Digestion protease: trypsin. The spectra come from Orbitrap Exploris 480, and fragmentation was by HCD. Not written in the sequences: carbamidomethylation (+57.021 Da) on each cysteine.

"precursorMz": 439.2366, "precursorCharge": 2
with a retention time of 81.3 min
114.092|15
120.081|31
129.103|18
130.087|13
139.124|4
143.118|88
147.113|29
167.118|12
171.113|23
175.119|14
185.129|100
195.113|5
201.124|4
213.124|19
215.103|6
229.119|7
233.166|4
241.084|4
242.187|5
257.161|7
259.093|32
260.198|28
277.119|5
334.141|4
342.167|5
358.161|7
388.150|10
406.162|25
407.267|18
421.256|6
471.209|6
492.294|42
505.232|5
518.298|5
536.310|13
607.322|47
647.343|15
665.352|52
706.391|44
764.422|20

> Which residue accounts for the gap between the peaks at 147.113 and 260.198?
The two peaks differ by 113.085; this matches leucine or isoleucine (L/I), residue mass 113.084.

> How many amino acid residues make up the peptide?
Residue count: 7.

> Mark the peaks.
120.081 imm(F)
129.103 y1-H2O
130.087 y1-NH3
147.113 y1
185.129 a2
195.113 b2-H2O
201.124 internal VE-CO
213.124 b2
229.119 internal VE
241.084 internal EE-H2O
242.187 y2-H2O
259.093 internal EE
260.198 y2
277.119 internal EF
342.167 b3
358.161 internal VEE
388.150 internal EEF-H2O
406.162 internal EEF
407.267 y3
471.209 b4
505.232 internal VEEF
518.298 y4-H2O
536.310 y4
647.343 y5-H2O
665.352 y5
764.422 y6

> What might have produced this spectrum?
[+42.0106]-AVEEFLK
Match confidence: 0.90
Could also be: none

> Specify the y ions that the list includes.
y1, y2, y3, y4, y5 and y6.

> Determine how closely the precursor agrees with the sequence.
Calculation gives m/z 439.2369, hence an error of -0.7 ppm.